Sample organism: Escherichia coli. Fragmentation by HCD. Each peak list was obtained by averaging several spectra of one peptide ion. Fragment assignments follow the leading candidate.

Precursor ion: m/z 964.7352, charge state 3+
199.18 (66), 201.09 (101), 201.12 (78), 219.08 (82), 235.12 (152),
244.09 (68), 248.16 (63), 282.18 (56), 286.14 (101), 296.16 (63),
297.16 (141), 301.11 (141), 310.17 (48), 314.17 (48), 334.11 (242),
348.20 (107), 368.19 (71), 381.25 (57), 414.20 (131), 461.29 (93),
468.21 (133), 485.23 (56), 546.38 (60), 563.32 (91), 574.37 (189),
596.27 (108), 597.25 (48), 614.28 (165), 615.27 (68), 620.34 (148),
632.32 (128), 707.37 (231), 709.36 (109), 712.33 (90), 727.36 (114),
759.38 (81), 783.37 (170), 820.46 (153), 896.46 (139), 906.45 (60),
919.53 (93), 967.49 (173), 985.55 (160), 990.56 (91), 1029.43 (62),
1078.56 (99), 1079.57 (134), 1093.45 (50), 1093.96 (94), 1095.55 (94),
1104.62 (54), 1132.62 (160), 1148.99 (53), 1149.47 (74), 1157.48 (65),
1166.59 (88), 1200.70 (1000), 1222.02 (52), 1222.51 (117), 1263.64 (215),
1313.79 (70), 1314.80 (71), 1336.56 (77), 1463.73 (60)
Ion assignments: {"248.16": "y2+", "219.08": "b2+", "334.11": "b3+", "1148.99": "b18-H2O++", "1149.47": "b18-NH3++"}
Ranked matches:
1) SMDLE[+79.9663]QEC[+57.0215]EQLREELNETNSETK - 60%